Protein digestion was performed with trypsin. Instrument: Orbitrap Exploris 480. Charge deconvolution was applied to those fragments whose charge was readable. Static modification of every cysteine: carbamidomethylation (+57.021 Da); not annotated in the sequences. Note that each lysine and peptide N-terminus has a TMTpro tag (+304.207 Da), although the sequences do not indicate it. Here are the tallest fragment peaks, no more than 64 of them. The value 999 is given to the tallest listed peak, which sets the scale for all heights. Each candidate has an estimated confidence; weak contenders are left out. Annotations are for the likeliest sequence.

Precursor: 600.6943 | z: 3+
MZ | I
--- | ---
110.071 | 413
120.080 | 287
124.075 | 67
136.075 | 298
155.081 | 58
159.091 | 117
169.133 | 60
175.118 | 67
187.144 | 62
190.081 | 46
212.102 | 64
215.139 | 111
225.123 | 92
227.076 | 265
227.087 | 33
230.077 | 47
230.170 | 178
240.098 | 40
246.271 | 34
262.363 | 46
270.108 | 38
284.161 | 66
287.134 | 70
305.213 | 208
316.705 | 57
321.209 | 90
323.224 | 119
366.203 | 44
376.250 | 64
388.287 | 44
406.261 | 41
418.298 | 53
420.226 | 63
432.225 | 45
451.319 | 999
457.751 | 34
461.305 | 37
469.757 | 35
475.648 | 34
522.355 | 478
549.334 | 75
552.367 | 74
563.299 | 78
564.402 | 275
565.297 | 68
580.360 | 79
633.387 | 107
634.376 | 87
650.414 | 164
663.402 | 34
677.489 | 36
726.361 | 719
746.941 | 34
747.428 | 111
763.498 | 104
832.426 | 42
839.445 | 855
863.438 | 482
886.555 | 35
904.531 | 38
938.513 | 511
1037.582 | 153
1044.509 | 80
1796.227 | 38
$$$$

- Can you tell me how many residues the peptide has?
  Residue count: 10.

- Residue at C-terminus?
  Lysine, i.e. K.

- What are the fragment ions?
  y1: 451.319
y2: 522.355
y3: 650.414
y4: 763.498
b2: 563.299
b3: 726.361
b4: 839.445
b5: 938.513
b6: 1037.582
y3-NH3: 633.387
a1: 406.261
imm. Y: 136.075
tag ion: 305.213

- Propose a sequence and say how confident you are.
  1. EEYLVVIQAK (confidence 99%)

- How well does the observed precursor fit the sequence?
  Referenced to the computed m/z of 600.6969, the error is -4.4 ppm.

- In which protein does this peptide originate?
  Cadherin-8 (Cdh8, O54800), residues 238 to 247.